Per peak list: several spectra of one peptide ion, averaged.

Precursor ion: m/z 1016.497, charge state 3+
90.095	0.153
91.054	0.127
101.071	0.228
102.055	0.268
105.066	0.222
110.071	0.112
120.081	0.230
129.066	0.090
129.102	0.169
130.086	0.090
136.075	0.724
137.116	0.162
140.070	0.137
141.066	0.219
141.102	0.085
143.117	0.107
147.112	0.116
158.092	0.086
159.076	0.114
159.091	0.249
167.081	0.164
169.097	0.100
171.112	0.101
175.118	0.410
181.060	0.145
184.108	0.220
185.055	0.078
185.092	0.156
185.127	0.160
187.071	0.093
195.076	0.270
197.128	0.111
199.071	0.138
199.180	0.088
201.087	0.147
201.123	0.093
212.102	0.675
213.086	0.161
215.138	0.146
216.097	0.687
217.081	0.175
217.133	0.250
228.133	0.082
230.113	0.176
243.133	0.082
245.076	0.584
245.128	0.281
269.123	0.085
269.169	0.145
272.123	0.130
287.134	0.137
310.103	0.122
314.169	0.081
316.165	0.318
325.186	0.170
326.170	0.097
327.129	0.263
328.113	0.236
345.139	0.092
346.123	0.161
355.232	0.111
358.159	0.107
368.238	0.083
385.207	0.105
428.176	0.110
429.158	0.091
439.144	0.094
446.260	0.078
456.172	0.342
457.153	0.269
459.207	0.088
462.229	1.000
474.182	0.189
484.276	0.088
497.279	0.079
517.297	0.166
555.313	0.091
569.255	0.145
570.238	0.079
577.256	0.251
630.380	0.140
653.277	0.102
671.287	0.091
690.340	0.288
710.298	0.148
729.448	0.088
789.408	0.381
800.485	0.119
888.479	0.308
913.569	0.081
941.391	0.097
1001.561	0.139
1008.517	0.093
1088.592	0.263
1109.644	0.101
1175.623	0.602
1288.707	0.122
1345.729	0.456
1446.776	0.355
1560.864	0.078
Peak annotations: {"y3 +GGK[Label:13C(6)15N(2)]": 269.17, "y4 +V": 368.24, "y5 +E": 497.28, "b2 +SQ": 216.10, "y1-H2O": 137.12, "b2-NH3": 199.07, "Imm-Q": 101.07, "Imm-E": 102.06, "Imm-F": 120.08, "Imm-W": 159.09}
Sequences that fit:
1. SQVPFAWAPGWNSPQAWNK[Label:13C(6)15N(2)]FQDEVGGK[Label:13C(6)15N(2)], 0.60

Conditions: Biological source: Escherichia coli. Method used for fragmentation: HCD.